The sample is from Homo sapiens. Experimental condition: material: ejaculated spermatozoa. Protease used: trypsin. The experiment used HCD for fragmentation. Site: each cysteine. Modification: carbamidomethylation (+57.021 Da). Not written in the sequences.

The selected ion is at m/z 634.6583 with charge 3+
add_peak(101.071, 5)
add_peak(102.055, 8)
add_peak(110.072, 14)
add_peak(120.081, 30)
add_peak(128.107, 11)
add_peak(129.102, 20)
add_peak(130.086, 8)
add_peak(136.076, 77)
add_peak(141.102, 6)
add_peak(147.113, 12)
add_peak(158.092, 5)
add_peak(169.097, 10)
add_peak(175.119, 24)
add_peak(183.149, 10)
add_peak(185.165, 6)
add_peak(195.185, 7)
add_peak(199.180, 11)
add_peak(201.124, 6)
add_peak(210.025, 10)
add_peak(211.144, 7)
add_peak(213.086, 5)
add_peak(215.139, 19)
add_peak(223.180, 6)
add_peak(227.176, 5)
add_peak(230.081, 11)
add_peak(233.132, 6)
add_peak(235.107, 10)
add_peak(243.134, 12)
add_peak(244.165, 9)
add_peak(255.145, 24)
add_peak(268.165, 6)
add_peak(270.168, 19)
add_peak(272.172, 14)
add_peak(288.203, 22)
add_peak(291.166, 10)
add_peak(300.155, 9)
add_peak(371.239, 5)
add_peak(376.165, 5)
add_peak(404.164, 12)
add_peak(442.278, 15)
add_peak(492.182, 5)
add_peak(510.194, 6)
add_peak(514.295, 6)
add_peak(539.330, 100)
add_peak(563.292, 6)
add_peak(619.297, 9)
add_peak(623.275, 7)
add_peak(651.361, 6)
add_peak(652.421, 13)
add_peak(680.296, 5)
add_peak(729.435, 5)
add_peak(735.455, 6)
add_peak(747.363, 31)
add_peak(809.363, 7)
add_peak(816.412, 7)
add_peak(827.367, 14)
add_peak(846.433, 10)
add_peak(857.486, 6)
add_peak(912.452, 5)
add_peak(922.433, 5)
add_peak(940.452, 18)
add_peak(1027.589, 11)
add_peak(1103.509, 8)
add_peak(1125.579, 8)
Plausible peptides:
* ENEHLGFLYM(ox)IPAVPR	near certain, 99%
Elemental formula: C87H132N22O24S
Calculated mass: 1900.9506 Da
Matched intensity: 58%
Protein match: Dynein axonemal heavy chain 6 (DNAH6, Q9C0G6)
Measured neutral mass: 1900.953 Da
Stretches of unproven order: E1-H4
Explained peaks:
102.055,a1
110.072,imm. H
120.081,imm. F
136.076,imm. Y
141.102,int(PA-CO)
158.092,y1-NH3
169.097,int(PA)
175.119,y1
183.149,int(IP-CO)
211.144,int(IP)
255.145,y2-NH3
268.165,int(PAV)
270.168,y5^2
272.172,y2
371.239,y3
442.278,y4
492.182,b4-H2O
510.194,b4
539.330,y5
623.275,b5
652.421,y6
680.296,b6
735.455,y7-CH4SO
809.363,b7-H2O
827.367,b7
912.452,a8
922.433,b8-H2O
940.452,b8
1103.509,b9